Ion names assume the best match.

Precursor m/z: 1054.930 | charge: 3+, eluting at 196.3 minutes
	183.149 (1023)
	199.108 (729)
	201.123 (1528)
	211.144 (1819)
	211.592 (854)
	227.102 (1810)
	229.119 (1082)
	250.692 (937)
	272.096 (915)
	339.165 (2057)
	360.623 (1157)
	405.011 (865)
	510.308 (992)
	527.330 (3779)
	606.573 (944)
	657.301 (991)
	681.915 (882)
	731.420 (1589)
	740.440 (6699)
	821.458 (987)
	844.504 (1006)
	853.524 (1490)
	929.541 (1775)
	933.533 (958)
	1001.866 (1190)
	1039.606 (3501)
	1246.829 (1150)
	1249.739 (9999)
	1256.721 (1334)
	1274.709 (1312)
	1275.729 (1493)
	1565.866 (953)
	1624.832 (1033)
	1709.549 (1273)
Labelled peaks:
ion	m/z
int. LP-CO	183.149
int. TP	199.108
int. EV-CO	201.123
int. LP	211.144
int. PE	227.102
int. EV	229.119
int. LPIW	510.308
y12++	681.915
y7	740.440
y8	853.524
b9	929.541
y9	1039.606
y11	1249.739
b12	1274.709
Peptide: KLGAELGLFMLTPEVGSGLPIWLPNGAIIR (prob. 0.60)
Precursor neutral mass: 3161.768 Da

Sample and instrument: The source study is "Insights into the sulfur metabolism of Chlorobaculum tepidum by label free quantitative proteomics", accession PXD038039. Species: Chlorobaculum tepidum TLS. Experimental condition: material: whole cell lysate; time: 20 hours post incubation. The digesting enzyme was trypsin. How were the ions fragmented? By HCD.